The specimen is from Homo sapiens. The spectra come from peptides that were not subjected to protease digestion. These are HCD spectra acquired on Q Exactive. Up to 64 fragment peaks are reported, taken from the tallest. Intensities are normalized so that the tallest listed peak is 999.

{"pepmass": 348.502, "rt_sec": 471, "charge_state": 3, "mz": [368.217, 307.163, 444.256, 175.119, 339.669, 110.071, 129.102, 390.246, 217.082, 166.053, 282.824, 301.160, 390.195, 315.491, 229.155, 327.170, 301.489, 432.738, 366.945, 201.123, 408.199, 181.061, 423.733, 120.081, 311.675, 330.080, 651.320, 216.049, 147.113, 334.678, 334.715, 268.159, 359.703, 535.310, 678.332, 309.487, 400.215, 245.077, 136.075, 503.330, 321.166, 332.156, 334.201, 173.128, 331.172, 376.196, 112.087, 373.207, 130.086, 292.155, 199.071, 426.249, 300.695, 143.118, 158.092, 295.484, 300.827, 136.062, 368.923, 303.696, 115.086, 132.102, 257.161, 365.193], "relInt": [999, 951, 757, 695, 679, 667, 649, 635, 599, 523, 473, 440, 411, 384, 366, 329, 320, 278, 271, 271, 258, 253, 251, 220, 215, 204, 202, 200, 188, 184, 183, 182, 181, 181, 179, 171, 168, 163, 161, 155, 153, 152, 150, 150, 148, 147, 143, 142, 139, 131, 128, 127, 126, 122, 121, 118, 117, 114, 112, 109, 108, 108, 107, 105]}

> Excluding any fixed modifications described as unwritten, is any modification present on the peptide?
Yes. The peptide carries the following: oxidation on M8.

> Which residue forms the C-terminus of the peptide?
Methionine, i.e. M.

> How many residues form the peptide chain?
8 residues in total.

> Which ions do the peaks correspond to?
- 166.053: y1 +M(+15.99)
- 400.215: y6++
- 245.077: b2 +DE
- 651.320: b5 +LRH
- 390.195: b6++ +Q
- 201.123: y2-CH4SO
- 368.217: y6-CH4SO++
- 217.082: a2
- 327.170: precursor-CH4SO+++
- 110.071: H immonium
- 112.087: R-NH3 immonium

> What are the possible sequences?
DELRHQVM(+15.99) - 0.95